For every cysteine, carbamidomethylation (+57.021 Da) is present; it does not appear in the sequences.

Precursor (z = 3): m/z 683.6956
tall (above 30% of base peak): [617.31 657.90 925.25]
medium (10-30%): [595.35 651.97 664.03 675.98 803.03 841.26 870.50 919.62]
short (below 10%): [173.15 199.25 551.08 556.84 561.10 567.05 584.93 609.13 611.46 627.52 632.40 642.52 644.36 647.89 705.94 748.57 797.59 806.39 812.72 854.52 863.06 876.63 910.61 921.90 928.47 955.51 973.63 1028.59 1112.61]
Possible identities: {"TVPAGKGEQIIDAHKEEAR": "90%"}
Monoisotopic mass: 2048.0651 Da | Explained intensity: 43% | Bond coverage: 8 of 18 | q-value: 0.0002 | Observed mass: 2048.065 Da
Ions assigned: y5 = 632.40, y8 +DAH = 955.51, y13^2 = 748.57, y14^2 +K = 812.72, y15^2 +G = 841.26, y15^3 = 561.10, y16^2 +A = 876.63, y16^3 = 584.93, y17^2 +P = 925.25, y17^3 = 617.31, b7 = 611.46, a2 = 173.15

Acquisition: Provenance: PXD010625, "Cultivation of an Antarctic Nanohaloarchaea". Sample conditions: run type: fraction series; organism: Candidatus Nanohaloarchaeum antarcticus with Halorubrum lacusprofundi (enrichment co-culture); material: cells (whole cell protein extract); extract: SDS-PAGE gel slice, in-gel trypsin digest; fraction: gel slice 95-175 kDa. Protein cleavage by trypsin. The data come from Orbitrap Fusion Lumos. The fragment scans are low resolution (about ±0.5 m/z).